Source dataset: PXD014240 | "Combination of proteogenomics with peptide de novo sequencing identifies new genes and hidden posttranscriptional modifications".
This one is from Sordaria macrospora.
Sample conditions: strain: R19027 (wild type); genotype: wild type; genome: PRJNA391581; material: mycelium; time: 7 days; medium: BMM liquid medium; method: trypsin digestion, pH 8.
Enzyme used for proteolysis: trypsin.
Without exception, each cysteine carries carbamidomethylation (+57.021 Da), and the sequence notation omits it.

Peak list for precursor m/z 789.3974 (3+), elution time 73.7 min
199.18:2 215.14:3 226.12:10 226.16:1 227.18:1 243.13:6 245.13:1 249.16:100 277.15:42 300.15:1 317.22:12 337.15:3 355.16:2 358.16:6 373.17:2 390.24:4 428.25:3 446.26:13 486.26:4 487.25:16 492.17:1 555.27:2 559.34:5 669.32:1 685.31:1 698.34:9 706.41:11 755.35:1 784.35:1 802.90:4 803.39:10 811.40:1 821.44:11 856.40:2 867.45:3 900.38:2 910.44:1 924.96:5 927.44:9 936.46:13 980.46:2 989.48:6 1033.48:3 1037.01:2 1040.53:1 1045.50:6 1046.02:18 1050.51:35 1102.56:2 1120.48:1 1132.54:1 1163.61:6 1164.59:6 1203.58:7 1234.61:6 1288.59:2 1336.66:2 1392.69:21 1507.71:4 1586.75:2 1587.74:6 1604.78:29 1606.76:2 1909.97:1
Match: YLLEDKPN[Deamidated]GTALNDDFIEGLK - 80%
Observed mass: 2365.170 Da
Labelled peaks:
* 317.22 = y3
* 446.26 = y4
* 559.34 = y5
* 706.41 = y6
* 821.44 = y7
* 936.46 = y8
* 1050.51 = y9
* 1163.61 = y10
* 1392.69 = y13
* 1507.71 = y14
* 1604.78 = y15
* 802.90 = y15++
* 1045.50 = y19++
* 277.15 = b2
* 390.24 = b3
* 1132.54 = b10
* 1203.58 = b11
* 428.25 = y4-H2O
* 1033.48 = y9-NH3
* 1586.75 = y15-H2O
* 1587.74 = y15-NH3
* 980.46 = y18-NH3++
* 1037.01 = y19-NH3++
* 249.16 = a2
* 199.18 = int. LL-CO
* 215.14 = int. LE-CO
* 226.16 = int. KP
* 227.18 = int. LL
* 243.13 = int. LE
* 300.15 = int. IEG
* 358.16 = int. LED
* 486.26 = int. LEDK
* 492.17 = int. NDDF
* 555.27 = int. PN[Deamidated]GTAL